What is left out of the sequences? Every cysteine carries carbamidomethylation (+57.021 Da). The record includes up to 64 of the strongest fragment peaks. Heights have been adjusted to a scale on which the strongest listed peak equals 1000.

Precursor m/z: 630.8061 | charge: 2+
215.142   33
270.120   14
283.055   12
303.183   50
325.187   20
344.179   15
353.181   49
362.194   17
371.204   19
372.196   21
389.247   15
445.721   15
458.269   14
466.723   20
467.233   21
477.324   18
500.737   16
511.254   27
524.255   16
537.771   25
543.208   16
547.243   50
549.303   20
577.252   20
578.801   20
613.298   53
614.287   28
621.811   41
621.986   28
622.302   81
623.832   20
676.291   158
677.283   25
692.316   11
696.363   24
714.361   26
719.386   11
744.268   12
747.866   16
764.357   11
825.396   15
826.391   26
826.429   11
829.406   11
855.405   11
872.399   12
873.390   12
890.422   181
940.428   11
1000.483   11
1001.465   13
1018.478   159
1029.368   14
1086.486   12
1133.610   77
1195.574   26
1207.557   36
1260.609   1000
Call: ELQK(+86.04)EEDQR
Assignment confidence: fairly confident
Modifications: hydroxyisobutyrylation on K4; Molecular formula: C51H85N15O22; Monoisotopic mass: 1259.5994 Da; Explained intensity: 73%; Observed mass: 1259.598 Da; Order not fixed by the main ion series: E1-L2, E6-D7
Identified fragments: precursor 1260.609, y6 890.422, y7 1018.478, y5 676.291, precursor-NH3++ 622.302, y4 547.243, y2 303.183, b3-H2O 353.181, precursor-H2O++ 621.811, a2 215.142, b6-NH3 826.391, b5 714.361, b5-H2O 696.363, y7-H2O++ 500.737, b6-H2O 825.396, y6++ 445.721, y7-NH3 1001.465, b8 1086.486, y6-NH3 873.390, y6-H2O 872.399, y7-H2O 1000.483, b7-H2O 940.428

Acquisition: The biological material was derived from Mus musculus. Sample conditions: material: kidney. Peptides were generated by digestion with trypsin. For these measurements the instrument was timsTOF Pro. Processing: isotope clusters collapsed and converted to charge 1; other peaks left as measured.